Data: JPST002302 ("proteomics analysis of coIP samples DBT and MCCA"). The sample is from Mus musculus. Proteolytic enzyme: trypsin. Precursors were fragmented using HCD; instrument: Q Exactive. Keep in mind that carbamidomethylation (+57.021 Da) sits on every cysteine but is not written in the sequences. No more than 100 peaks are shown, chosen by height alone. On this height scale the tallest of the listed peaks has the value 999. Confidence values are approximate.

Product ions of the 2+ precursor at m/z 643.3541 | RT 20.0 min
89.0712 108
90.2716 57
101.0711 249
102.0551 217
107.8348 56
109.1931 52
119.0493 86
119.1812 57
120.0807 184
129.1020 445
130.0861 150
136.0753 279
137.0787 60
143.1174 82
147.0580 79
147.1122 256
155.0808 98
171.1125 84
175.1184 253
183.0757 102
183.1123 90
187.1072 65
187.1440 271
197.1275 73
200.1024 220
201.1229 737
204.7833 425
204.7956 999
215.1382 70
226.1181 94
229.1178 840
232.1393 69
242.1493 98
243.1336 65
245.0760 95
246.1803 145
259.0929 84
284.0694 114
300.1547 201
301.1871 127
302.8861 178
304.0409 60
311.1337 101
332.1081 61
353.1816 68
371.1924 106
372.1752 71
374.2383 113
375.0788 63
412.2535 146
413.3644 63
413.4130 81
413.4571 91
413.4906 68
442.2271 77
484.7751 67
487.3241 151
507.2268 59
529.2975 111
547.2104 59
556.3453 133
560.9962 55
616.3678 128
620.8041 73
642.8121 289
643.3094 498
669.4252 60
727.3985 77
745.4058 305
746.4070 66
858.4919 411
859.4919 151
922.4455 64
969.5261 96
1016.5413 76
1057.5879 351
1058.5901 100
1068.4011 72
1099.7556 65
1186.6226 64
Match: VEAQLQ(deam)ELQVK
Chance of being right: 99%
Formula: C56H96N14O20
Calculated monoisotopic mass: 1284.6925 Da
Precursor mass error: +0.9 ppm
Backbone bonds with an ion: 10 of 10
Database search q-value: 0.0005
Species: Mus musculus
Observed mass: 1284.694 Da
Annotation: 101.0711 (imm Q), 102.0551 (imm E), 129.1020 (y1-H2O), 130.0861 (y1-NH3), 147.1122 (y1), 201.1229 (a2), 229.1178 (b2), 246.1803 (y2), 300.1547 (b3), 371.1924 (int(QLQ(deam))), 372.1752 (int(LQ(deam)E)), 374.2383 (y3), 442.2271 (int(EAQL)), 484.7751 (y8-H2O++), 487.3241 (y4), 529.2975 (y9++), 616.3678 (y5), 727.3985 (y6-H2O), 745.4058 (y6), 746.4070 (y6 iso1), 858.4919 (y7), 859.4919 (y7 iso1), 969.5261 (y8-NH3), 1057.5879 (y9), 1058.5901 (y9 iso1), 1186.6226 (y10)